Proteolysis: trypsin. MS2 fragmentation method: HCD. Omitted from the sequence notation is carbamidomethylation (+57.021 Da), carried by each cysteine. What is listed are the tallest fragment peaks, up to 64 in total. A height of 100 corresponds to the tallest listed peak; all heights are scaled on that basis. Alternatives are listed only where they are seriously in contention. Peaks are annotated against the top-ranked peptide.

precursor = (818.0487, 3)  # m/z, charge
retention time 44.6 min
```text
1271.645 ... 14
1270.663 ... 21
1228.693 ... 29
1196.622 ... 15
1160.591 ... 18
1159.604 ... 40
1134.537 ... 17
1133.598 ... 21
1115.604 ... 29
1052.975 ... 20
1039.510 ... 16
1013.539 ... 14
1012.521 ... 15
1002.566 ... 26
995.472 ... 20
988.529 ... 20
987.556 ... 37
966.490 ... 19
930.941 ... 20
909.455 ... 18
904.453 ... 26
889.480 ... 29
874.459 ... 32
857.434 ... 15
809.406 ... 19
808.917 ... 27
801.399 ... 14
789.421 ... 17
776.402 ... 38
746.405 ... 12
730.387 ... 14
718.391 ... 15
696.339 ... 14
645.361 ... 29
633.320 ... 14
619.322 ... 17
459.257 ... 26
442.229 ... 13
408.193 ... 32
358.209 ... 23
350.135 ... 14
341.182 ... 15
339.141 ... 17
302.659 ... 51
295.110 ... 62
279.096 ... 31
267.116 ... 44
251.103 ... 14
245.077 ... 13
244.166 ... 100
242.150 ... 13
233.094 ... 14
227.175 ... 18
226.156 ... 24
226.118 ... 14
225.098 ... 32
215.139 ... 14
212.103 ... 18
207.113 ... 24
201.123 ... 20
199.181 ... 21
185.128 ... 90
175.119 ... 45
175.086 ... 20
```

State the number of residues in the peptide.
A total of 21 residues.

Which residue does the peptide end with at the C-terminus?
Lysine (K)

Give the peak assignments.
* 244.166 = y2
* 358.209 = y3
* 459.257 = y4
* 645.361 = y6
* 776.402 = y7
* 889.480 = y8
* 1002.566 = y9
* 1133.598 = y10
* 1270.663 = y11
* 809.406 = y14++
* 930.941 = y16++
* 995.472 = y17++
* 1052.975 = y18++
* 185.128 = b2
* 226.156 = y2-H2O
* 341.182 = y3-NH3
* 442.229 = y4-NH3
* 1115.604 = y10-H2O
* 350.135 = internal-AYD

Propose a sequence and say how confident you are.
IAYDEGWM(ox)AEHMLIMSVTNPK (prob. 95%)

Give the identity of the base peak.
m/z: 244.166 | Ion: y2 | Description: the last 2 residues (PK), charge 1+

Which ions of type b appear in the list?
b2.